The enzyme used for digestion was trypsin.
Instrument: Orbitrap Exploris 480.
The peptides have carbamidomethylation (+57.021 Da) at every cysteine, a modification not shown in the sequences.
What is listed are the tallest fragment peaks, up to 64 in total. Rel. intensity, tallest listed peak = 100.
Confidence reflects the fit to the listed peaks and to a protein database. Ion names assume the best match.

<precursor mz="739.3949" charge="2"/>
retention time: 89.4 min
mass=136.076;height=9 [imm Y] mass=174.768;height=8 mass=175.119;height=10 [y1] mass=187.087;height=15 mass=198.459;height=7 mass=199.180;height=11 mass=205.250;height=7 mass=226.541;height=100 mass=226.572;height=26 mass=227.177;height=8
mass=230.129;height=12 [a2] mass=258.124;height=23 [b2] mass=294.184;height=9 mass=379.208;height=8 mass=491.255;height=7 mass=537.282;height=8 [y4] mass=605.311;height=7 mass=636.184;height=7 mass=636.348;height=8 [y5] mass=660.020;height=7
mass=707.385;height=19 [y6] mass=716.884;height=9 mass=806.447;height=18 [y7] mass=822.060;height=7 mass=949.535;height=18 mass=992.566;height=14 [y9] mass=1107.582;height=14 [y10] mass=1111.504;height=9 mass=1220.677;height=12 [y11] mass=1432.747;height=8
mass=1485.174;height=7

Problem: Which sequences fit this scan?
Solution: AWLDSVVAVYAQR - near certain

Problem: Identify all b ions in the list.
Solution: b2.

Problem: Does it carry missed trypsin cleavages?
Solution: It has none.